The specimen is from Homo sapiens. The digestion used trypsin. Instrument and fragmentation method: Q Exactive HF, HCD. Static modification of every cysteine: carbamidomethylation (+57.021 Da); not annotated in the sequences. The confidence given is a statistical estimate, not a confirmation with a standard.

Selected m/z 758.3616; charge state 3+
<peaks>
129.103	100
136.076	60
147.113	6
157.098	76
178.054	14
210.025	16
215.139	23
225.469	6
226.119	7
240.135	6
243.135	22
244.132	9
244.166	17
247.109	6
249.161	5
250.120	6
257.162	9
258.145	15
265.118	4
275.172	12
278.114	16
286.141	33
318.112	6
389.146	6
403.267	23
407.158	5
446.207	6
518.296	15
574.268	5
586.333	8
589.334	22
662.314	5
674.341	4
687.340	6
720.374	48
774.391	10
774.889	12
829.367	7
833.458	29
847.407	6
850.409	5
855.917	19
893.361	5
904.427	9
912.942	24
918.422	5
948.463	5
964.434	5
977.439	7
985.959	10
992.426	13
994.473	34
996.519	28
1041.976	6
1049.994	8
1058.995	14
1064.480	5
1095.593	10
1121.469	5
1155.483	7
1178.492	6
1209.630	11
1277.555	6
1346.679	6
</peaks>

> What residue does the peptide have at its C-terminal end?
K = lysine.

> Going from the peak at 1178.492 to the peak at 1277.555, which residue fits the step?
Spacing 99.063 -> valine (V), residue mass 99.068.

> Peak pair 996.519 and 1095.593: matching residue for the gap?
They sit 99.074 apart, and that matches valine (V) (residue mass 99.068).

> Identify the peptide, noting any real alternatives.
[Carbamyl]-LEYNYNSHNVYIMADKQK - strong, 90%

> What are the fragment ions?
{"y1": 147.113, "y2": 275.172, "y3": 403.267, "y4": 518.296, "y5": 589.334, "y6": 720.374, "y7": 833.458, "y8": 996.519, "y9": 1095.593, "y10": 1209.630, "y13(2+)": 774.391, "y14(2+)": 855.917, "y15(2+)": 912.942, "y16(2+)": 994.473, "y17(2+)": 1058.995, "b1": 157.098, "b2": 286.141, "b9": 1178.492, "b10": 1277.555, "y2-18": 257.162, "y14-17(2+)": 847.407, "y15-17(2+)": 904.427, "y16-17(2+)": 985.959, "y17-18(2+)": 1049.994, "a1": 129.103, "a2": 258.145, "int(DK)": 244.132, "int(YN-28)": 250.120, "int(YN)": 278.114, "int(MAD)": 318.112, "int(EYN-18)": 389.146, "int(EYN)": 407.158, "int(MADK)": 446.207, "imm(Y)": 136.076, "y13(2+) 13C": 774.889}

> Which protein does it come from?
Green fluorescent protein (GFP, P42212, Aequorea victoria), residues 141 to 158.

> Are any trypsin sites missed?
Cleavage did not occur after K16; the total is 1.

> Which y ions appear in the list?
y1, y2, y3, y4, y5, y6, y7, y8, y9, y10, y13, y14, y15, y16 and y17.

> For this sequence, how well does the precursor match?
The calculated value is m/z 758.3600, and the resulting error is +2.1 ppm.